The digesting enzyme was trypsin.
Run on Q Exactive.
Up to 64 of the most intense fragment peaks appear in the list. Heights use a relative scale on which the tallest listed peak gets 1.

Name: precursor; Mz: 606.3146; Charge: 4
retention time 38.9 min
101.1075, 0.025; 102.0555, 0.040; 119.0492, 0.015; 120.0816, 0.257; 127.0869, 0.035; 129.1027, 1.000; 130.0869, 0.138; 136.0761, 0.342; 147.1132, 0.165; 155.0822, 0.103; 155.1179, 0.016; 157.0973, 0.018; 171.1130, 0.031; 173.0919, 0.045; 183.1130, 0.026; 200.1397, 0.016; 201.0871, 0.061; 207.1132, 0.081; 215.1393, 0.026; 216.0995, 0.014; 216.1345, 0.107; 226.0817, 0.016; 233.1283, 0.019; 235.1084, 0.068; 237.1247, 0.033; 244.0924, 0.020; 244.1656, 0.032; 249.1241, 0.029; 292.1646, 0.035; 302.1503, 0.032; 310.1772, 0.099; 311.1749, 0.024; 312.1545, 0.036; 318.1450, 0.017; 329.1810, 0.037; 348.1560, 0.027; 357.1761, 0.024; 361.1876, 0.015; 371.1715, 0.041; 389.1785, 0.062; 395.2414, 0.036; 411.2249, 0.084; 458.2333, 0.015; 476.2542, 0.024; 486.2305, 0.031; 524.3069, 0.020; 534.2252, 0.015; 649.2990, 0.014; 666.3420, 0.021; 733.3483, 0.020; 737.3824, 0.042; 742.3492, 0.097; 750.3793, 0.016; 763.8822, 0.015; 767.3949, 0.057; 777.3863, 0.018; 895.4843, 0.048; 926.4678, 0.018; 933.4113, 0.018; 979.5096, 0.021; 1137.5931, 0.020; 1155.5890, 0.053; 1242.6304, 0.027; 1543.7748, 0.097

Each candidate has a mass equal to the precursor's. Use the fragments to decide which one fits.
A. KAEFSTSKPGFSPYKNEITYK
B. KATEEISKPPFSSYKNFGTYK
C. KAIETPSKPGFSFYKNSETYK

Option: A; peptide: KAEFSTSKPGFSPYKNEITYK. In terms of matched b and y ions, the counts are 12 for A, 4 for B and 5 for C.

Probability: 99%
Annotated peaks:
| m/z | ion |
|---|---|
| 101.1075 | a1 |
| 102.0555 | imm(E) |
| 120.0816 | imm(F) |
| 127.0869 | internal-PG-CO |
| 129.1027 | y1-H2O |
| 130.0869 | y1-NH3 |
| 136.0761 | imm(Y) |
| 147.1132 | y1 |
| 155.0822 | internal-PG |
| 173.0919 | internal-AE-CO |
| 183.1130 | b2-NH3 |
| 200.1397 | b2 |
| 201.0871 | internal-AE |
| 207.1132 | internal-FS-CO |
| 215.1393 | internal-IT |
| 216.0995 | internal-NE-CO |
| 216.1345 | internal-SK |
| 226.0817 | internal-NE-H2O |
| 235.1084 | internal-FS |
| 244.0924 | internal-NE |
| 292.1646 | y2-H2O |
| 302.1503 | internal-PGF |
| 310.1772 | y2 |
| 311.1749 | b3-H2O |
| 312.1545 | b3-NH3 |
| 329.1810 | b3 |
| 348.1560 | internal-AEF |
| 357.1761 | internal-NEI |
| 411.2249 | y3 |
| 458.2333 | b4-H2O |
| 476.2542 | b4 |
| 524.3069 | y4 |
| 649.2990 | internal-PGFSPY |
| 733.3483 | b7-H2O |
| 750.3793 | y6-NH3 |
| 763.8822 | y13-NH3(2+) |
| 767.3949 | y6 |
| 895.4843 | y7 |
| 1137.5931 | y9-H2O |
| 1155.5890 | y9 |
| 1242.6304 | y10 |
| 1543.7748 | y13 |